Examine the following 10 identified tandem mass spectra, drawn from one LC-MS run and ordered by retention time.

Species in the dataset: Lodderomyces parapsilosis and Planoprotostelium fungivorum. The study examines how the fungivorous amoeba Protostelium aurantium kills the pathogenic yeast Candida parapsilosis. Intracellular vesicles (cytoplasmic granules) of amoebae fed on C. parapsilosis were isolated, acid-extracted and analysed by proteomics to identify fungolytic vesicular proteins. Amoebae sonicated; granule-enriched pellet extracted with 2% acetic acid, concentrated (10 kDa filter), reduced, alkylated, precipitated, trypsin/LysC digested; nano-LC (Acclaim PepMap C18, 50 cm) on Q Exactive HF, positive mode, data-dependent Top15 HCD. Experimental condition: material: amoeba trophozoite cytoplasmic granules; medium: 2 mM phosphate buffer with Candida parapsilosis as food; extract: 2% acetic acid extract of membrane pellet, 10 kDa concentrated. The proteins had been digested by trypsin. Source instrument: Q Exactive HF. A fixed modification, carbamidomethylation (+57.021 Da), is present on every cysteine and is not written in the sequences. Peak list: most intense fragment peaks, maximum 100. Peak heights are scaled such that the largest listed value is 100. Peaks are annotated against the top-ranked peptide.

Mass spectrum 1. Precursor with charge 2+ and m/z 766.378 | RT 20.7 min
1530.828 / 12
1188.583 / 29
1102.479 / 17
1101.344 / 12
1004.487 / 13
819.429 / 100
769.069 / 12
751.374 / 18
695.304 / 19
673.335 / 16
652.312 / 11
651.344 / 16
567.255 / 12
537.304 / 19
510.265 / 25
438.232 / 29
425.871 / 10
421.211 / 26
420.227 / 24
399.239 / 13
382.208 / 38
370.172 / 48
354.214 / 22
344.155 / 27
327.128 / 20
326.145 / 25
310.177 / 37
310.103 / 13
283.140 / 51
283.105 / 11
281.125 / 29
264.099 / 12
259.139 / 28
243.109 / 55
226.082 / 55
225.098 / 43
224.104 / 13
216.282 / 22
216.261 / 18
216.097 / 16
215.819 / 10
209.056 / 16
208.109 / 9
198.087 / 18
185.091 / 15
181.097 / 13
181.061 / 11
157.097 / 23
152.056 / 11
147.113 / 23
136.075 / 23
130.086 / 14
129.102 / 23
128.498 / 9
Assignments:
147.113  y1
310.177  y2
438.232  y3
537.304  y4
651.344  y5
819.429  y7
1188.583  y11
243.109  b2
344.155  b3
129.102  y1-H2O
130.086  y1-NH3
421.211  y3-NH3
225.098  b2-H2O
226.082  b2-NH3
326.145  b3-H2O
327.128  b3-NH3
567.255  b6-H2O
695.304  b7-H2O
157.097  int. PS-CO
185.091  int. PS
198.087  int. NT-H2O
216.097  int. NT
283.140  int. GQP
370.172  int. PSGQ
382.208  int. PANV
510.265  int. PANVQ
136.075  Imm-Y
Best candidate: QNTPSGQPANVQYK (confidence 99%)
Cleavages seen: 8 of 13 | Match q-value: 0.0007

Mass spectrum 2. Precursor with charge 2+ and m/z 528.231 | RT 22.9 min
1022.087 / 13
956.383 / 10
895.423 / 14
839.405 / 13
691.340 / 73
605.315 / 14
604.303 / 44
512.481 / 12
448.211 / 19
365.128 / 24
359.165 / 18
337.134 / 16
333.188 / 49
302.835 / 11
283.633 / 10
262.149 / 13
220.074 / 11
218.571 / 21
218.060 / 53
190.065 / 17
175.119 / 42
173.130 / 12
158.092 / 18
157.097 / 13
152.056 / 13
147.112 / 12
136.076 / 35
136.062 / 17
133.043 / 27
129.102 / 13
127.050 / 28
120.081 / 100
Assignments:
175.119  y1
262.149  y2
333.188  y3
448.211  y4
604.303  y6
691.340  y7
895.423  y9
218.060  b2
365.128  b3
158.092  y1-NH3
133.043  a1
190.065  a2
337.134  a3
129.102  int. GV-CO
157.097  int. GV
120.081  Imm-F
Best candidate: CGFSGVDASR (confidence 99%)
Cleavages seen: 8 of 9 | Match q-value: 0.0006

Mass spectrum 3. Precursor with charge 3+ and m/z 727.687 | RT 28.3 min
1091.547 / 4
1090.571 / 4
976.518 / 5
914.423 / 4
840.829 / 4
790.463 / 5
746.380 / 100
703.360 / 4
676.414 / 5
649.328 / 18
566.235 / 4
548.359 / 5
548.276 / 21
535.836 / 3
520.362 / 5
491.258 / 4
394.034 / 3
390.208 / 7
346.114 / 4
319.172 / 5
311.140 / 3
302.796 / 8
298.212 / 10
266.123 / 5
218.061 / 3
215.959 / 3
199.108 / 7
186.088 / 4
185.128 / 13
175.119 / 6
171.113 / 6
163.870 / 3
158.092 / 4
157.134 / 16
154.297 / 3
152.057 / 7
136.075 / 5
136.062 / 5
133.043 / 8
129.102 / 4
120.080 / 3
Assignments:
175.119  y1
319.172  y3
390.208  y4
491.258  y5
548.276  y6
649.328  y7
746.380  y8
185.128  b2
298.212  b3
548.359  b5
676.414  b6
790.463  b7
976.518  b9
1090.571  b10
158.092  y1-NH3
914.423  y10-NH3
157.134  a2
520.362  a5
171.113  int. PT-CO
186.088  int. NA
199.108  int. PT
218.061  int. CG
266.123  int. HQ
133.043  Imm-C(cam)
Best candidate: ALILHQNADNCGQPTGTAGSR (confidence 99%)
Cleavages seen: 14 of 20 | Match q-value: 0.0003

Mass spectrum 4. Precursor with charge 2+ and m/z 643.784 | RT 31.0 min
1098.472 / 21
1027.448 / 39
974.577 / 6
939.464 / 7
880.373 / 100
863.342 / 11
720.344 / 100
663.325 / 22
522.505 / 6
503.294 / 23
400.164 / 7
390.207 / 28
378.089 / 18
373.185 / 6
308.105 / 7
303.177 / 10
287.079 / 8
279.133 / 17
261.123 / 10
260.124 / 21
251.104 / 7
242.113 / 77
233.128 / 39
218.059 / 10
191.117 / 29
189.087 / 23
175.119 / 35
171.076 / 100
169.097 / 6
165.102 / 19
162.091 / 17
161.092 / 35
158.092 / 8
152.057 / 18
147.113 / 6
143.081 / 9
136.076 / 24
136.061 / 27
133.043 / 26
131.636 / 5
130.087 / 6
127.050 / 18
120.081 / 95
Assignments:
175.119  y1
303.177  y2
390.207  y3
503.294  y4
663.325  y5
720.344  y6
880.373  y7
1027.448  y8
1098.472  y9
189.087  b2
260.124  b3
158.092  y1-NH3
373.185  y3-NH3
863.342  y7-NH3
171.076  b2-H2O
242.113  b3-H2O
161.092  a2
218.059  int. CG
308.105  int. FC
378.089  int. CGC
120.081  Imm-F
133.043  Imm-C(cam)
Best candidate: TSAFCGCLSQR (confidence 99%)
Cleavages seen: 9 of 10 | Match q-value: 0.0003

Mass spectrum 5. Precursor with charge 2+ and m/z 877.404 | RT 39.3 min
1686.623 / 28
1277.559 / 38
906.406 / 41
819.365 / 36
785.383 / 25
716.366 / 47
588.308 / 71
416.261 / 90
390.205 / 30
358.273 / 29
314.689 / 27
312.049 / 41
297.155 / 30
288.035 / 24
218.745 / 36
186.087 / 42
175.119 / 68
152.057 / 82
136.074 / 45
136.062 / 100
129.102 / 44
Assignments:
175.119  y1
416.261  y3
819.365  y7
906.406  y8
1277.559  y11
297.155  b3-NH3
136.074  Imm-Y
Best candidate: KGQYGQWSGCADLQR (confidence 90%)
Cleavages seen: 5 of 14 | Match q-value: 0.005

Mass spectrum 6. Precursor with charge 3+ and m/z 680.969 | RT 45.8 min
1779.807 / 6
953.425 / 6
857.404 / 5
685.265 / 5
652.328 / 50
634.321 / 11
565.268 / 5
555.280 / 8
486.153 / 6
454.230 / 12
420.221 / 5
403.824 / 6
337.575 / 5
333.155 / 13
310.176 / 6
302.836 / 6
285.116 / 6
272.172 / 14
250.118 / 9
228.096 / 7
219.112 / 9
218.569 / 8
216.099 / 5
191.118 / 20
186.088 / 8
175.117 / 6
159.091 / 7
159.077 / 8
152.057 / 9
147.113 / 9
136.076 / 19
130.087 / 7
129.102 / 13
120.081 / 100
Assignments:
147.113  y1
310.176  y2
454.230  y4
555.280  y5
652.328  y6
219.112  b2
333.155  b3
129.102  y1-H2O
130.087  y1-NH3
634.321  y6-H2O
953.425  y9-NH3
191.118  a2
159.077  int. GT
186.088  int. AN
216.099  int. TN
120.081  Imm-F
136.076  Imm-Y
Best candidate: FANYGDGTSGTNGFPTGSYK (confidence 90%)
Cleavages seen: 7 of 19 | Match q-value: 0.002

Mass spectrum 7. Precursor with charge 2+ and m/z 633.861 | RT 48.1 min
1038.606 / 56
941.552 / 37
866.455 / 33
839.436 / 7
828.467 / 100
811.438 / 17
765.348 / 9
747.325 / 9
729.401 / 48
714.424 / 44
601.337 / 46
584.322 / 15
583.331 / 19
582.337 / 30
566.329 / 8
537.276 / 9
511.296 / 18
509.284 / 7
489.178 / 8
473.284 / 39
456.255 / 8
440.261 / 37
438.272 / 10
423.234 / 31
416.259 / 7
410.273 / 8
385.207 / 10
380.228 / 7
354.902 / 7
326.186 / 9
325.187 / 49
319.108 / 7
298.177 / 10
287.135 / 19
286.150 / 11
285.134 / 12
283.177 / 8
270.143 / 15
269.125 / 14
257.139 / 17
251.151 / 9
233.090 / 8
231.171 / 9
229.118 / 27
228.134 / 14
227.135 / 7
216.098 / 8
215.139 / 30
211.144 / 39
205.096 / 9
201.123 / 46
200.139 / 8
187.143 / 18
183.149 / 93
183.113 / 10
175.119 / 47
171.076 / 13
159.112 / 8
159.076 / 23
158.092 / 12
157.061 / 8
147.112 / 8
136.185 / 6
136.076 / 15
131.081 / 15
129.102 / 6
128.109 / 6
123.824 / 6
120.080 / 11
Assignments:
175.119  y1
416.259  y3
473.284  y4
601.337  y5
714.424  y6
828.467  y7
941.552  y8
1038.606  y9
584.322  y10(2+)
229.118  b2
158.092  y1-NH3
286.150  y2-NH3
456.255  y4-NH3
811.438  y7-NH3
511.296  y9-NH3(2+)
201.123  a2
298.177  a3
325.187  int. PLN
438.272  int. PLNL
566.329  int. PLNLQ
Best candidate: VEPLNLQGLQR (confidence 99%)
Cleavages seen: 9 of 10 | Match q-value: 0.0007

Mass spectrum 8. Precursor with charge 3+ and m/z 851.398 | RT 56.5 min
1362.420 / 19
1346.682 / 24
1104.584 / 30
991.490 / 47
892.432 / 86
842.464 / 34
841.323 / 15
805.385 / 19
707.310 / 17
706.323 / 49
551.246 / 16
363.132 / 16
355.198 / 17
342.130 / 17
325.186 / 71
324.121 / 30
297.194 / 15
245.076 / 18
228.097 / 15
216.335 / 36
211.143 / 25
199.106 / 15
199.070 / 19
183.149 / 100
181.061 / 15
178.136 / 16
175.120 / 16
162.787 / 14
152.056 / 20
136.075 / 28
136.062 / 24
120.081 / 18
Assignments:
175.120  y1
706.323  y6
805.385  y7
892.432  y8
991.490  y9
1104.584  y10
1346.682  y12
245.076  b2
342.130  b3
324.121  b3-H2O
551.246  b5-H2O
325.186  int. PIN
Best candidate: EDPINWANEHNQLVSVCNSGLR (confidence 90%)
Cleavages seen: 9 of 21 | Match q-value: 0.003

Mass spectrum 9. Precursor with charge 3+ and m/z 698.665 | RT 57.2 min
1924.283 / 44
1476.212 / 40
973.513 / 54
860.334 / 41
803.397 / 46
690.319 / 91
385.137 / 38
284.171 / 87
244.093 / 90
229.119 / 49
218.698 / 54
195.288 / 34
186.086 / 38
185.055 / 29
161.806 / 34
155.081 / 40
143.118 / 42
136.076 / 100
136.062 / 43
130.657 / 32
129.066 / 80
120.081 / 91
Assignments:
284.171  y2
690.319  y5
803.397  y6
973.513  y8
129.066  b2
244.093  b3
229.119  int. VE
120.081  Imm-F
136.076  Imm-Y
Best candidate: GADDAGAVESTFGIIYQDHK (confidence 90%)
Cleavages seen: 6 of 19 | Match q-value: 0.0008

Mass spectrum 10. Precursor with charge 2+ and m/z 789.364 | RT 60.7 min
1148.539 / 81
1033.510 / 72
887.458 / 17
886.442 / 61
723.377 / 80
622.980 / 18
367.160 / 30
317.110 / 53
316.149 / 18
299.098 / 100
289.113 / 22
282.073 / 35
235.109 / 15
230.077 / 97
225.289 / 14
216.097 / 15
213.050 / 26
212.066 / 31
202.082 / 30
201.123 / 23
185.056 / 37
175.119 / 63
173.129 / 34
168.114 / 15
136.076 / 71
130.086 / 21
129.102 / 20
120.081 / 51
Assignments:
175.119  y1
723.377  y6
886.442  y7
1033.510  y8
1148.539  y9
230.077  b2
317.110  b3
212.066  b2-H2O
213.050  b2-NH3
299.098  b3-H2O
202.082  a2
289.113  a3
173.129  int. SI-CO
201.123  int. SI
216.097  int. NT
316.149  int. SID
120.081  Imm-F
136.076  Imm-Y
Best candidate: DNSIDFYGLNTYR (confidence 99%)
Cleavages seen: 7 of 12 | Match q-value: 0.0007